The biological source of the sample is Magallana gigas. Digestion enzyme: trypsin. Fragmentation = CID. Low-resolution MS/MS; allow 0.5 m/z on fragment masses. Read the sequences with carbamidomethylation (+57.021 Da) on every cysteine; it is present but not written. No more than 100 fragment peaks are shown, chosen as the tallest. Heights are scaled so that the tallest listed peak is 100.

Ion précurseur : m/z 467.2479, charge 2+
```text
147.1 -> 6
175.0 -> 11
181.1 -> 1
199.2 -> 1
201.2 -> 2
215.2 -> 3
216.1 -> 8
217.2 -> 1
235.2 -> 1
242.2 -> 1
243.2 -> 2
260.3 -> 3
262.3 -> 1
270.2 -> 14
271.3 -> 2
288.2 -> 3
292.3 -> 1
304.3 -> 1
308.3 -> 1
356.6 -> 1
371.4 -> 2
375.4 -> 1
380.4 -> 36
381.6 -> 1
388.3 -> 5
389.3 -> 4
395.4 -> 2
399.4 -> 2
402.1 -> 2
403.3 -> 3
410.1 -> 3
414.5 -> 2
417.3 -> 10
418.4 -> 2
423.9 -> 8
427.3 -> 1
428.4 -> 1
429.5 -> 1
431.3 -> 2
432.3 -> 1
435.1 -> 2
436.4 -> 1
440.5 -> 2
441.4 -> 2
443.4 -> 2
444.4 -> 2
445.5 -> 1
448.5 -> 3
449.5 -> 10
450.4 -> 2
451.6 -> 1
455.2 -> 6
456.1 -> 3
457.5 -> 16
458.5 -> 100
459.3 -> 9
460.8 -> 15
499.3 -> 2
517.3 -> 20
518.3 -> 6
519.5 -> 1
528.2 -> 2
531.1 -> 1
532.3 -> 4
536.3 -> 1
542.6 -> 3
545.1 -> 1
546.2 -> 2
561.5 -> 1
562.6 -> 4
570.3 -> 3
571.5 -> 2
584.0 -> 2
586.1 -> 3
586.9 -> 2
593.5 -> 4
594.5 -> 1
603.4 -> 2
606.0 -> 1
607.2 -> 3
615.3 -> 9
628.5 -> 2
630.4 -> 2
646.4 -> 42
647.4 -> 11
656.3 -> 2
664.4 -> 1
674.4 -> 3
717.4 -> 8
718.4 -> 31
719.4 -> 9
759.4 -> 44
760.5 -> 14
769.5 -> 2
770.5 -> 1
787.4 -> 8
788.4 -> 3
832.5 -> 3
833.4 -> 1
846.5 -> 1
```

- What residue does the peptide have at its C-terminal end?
  Lysine, K.

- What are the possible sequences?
  SSLEEQLK
Est. probability: 0.99

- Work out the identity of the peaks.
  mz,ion
388.3,y3
517.3,y4
646.4,y5
759.4,y6
380.4,y6^2
423.9,y7^2
175.0,b2
288.2,b3
417.3,b4
546.2,b5
674.4,b6
787.4,b7
243.2,y2-NH3
270.2,b3-H2O
769.5,b7-H2O
458.5,parent-H2O^2
418.4,b4 13C
647.4,y5 13C
760.5,y6 13C
788.4,b7 13C

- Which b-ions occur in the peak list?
  b2, b3, b4, b5, b6 and b7.

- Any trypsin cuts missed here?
  None were missed.

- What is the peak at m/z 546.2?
  The signal at m/z 546.2 corresponds to b5, namely the first 5 residues (SSLEE), charge 1+.

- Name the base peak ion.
  The signal at m/z 458.5 corresponds to parent-H2O^2, namely the whole peptide after loss of water.